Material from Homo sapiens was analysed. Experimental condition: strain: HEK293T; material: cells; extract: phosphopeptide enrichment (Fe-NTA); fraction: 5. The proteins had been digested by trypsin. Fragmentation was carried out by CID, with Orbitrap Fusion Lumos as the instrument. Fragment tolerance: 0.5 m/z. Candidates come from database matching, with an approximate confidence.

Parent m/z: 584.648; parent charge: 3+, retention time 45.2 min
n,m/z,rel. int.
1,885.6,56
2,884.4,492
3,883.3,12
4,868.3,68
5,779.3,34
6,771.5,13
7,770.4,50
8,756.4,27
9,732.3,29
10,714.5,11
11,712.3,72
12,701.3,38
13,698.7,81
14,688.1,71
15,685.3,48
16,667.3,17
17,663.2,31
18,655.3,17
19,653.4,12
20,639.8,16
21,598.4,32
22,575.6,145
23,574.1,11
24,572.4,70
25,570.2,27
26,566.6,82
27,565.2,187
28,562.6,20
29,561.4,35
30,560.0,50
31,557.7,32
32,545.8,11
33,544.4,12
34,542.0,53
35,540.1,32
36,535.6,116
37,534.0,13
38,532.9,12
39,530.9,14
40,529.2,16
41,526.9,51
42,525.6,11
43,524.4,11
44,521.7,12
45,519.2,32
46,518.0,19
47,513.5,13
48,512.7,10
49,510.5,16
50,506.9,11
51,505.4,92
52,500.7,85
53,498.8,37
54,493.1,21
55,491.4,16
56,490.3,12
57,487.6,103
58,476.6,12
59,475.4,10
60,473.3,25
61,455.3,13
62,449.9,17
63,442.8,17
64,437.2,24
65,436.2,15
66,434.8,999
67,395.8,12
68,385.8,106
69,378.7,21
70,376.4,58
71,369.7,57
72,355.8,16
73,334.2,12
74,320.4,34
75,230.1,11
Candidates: {"(+229.16)-TGPLSAQPS(+79.97)VEK(+229.16)": 0.99}
Molecular formula: C68[13C]8H129N16[15N]2O26P; Explained intensity: 54%; Backbone bonds with an ion: 6 of 11; Taxon: Homo sapiens; Neutral mass: 1750.922 Da
Matched peaks: 376.4 [y1] | 505.4 [y2] | 868.3 [y5] | 434.8 [y5²⁺] | 498.8 [y6²⁺] | 598.4 [b4] | 685.3 [b5] | 756.4 [b6] | 378.7 [b6²⁺] | 884.4 [b7] | 770.4 [y5-H3PO4] | 385.8 [y5-H3PO4²⁺] | 575.6 [b10-H3PO4²⁺] | 771.5 [y5-H3PO4 M+1] | 885.6 [b7 M+1]